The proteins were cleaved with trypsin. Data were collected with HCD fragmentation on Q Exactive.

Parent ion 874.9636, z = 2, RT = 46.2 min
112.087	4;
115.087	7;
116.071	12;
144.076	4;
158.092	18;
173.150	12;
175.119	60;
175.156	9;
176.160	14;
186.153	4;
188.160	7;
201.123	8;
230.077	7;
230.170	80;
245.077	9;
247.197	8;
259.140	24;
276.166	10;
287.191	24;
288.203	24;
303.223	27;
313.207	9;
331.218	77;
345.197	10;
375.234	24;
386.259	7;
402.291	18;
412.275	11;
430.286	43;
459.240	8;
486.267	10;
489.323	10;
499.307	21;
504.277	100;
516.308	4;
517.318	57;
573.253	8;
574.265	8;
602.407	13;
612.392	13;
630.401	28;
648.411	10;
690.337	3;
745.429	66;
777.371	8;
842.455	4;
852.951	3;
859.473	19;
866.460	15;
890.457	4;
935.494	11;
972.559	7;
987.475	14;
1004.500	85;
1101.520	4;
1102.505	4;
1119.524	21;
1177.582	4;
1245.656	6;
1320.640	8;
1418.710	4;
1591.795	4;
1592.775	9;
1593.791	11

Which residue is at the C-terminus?
R = arginine.

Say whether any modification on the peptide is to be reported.
Yes, the peptide has a TMT 6/10/11-plex tag on the N-terminus and deamidation on N5.

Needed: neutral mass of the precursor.
The value is 1747.913 Da, the product of (m/z − 1.00728) and 2.

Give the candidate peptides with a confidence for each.
[+229.1629]-TVSLN[+0.9840]NLSADEVTR
Chance of being right: 99%

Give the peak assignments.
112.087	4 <immonium R-NH3>;
115.087	7 <?>;
116.071	12 <?>;
144.076	4 <?>;
158.092	18 <y1-NH3>;
173.150	12 <?>;
175.119	60 <y1>;
175.156	9 <?>;
176.160	14 <?>;
186.153	4 <?>;
188.160	7 <?>;
201.123	8 <internal SL>;
230.077	7 <internal N[+0.9840]N>;
230.170	80 <whole tag>;
245.077	9 <internal DE>;
247.197	8 <?>;
259.140	24 <y2-NH3>;
276.166	10 <y2>;
287.191	24 <?>;
288.203	24 <?>;
303.223	27 <a1>;
313.207	9 <?>;
331.218	77 <b1>;
345.197	10 <?>;
375.234	24 <y3>;
386.259	7 <?>;
402.291	18 <a2>;
412.275	11 <b2-H2O>;
430.286	43 <b2>;
459.240	8 <?>;
486.267	10 <y4-H2O>;
489.323	10 <a3>;
499.307	21 <b3-H2O>;
504.277	100 <y4>;
516.308	4 <?>;
517.318	57 <b3>;
573.253	8 <?>;
574.265	8 <?>;
602.407	13 <a4>;
612.392	13 <b4-H2O>;
630.401	28 <b4>;
648.411	10 <?>;
690.337	3 <y6>;
745.429	66 <b5>;
777.371	8 <y7>;
842.455	4 <?>;
852.951	3 <?>;
859.473	19 <b6>;
866.460	15 <?>;
890.457	4 <y8>;
935.494	11 <?>;
972.559	7 <b7>;
987.475	14 <y9-NH3>;
1004.500	85 <y9>;
1101.520	4 <y10-H2O>;
1102.505	4 <y10-NH3>;
1119.524	21 <y10>;
1177.582	4 <?>;
1245.656	6 <b10>;
1320.640	8 <?>;
1418.710	4 <y13>;
1591.795	4 <?>;
1592.775	9 <?>;
1593.791	11 <?>

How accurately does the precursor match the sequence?
The calculated value is m/z 874.9650, and the resulting error is -1.6 ppm.

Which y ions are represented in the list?
y1, y2, y3, y4, y6, y7, y8, y9, y10 and y13.